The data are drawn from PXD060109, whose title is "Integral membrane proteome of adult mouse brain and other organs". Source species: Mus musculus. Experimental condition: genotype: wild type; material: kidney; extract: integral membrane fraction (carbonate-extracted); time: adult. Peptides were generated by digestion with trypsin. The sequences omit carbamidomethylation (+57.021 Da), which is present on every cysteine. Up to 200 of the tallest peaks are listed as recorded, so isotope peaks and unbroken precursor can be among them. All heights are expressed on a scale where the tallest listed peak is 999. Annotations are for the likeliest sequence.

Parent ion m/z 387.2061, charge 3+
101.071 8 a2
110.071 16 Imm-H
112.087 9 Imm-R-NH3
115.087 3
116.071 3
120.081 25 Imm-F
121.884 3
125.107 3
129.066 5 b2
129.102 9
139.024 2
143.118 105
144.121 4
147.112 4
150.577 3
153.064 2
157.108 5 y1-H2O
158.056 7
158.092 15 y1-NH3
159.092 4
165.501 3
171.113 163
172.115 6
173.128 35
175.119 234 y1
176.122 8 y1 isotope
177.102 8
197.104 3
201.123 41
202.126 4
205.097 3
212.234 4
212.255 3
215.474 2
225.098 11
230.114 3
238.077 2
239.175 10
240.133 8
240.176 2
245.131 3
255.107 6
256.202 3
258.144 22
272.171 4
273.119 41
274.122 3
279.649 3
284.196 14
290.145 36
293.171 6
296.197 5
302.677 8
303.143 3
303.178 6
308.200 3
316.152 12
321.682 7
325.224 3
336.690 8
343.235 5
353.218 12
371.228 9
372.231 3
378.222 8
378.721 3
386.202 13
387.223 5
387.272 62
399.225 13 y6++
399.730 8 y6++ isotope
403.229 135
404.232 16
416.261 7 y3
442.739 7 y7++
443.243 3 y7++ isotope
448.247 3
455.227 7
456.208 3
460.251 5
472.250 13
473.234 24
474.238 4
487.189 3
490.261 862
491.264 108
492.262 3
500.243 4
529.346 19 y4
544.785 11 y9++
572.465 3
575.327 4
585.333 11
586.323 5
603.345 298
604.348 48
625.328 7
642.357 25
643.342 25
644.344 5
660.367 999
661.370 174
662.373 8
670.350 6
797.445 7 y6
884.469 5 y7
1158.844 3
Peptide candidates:
* AGFSHMLIQR: highly likely
Mods: none
Elemental formula: C51H82N16O13S
Calculated mass: 1158.5968 Da
Backbone bonds with an ion: 7 of 9
Order taken from the database: H5-M6, I8-Q9